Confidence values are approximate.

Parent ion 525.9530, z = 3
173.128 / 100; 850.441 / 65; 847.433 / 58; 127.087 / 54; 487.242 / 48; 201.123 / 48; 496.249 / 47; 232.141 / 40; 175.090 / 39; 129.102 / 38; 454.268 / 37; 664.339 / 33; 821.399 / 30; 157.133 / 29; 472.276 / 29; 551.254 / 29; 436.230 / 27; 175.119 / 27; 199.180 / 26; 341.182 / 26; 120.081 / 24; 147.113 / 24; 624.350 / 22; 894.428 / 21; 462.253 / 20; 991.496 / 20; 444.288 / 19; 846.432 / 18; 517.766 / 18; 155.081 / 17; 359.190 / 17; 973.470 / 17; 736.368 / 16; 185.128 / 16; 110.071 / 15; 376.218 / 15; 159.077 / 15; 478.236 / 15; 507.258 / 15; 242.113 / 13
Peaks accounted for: y1 +K 147.11; y3 +TQ 376.22; y4 +M 507.26; y6 +TQ 736.37; y8 +GT 894.43; y9 +P 991.50; y9(2+) 496.25; b2 +TG 159.08; b4 +TV 359.19; b5 +L 472.28; y1-H2O 129.10; y9-H2O 973.47; y9-H2O(2+) 487.24; b3-H2O 242.11; b4-H2O 341.18; b5-H2O 454.27
Peptide matches:
1) TGTVLIPGTTQMTQK [99%]
PTMs: none
Formula: C67H118N18O23S

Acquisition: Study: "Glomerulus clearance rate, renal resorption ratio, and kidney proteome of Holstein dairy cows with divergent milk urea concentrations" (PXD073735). Species of origin: Bos taurus. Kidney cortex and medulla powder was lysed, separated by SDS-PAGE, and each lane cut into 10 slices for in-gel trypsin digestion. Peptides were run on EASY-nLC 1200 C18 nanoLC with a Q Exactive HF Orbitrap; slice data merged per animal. Sample conditions: strain: German Holstein; material: kidney cortex and medulla; medium: total mixed ration, 15% crude protein. The digesting enzyme was trypsin. Acquisition instrument: Q Exactive HF.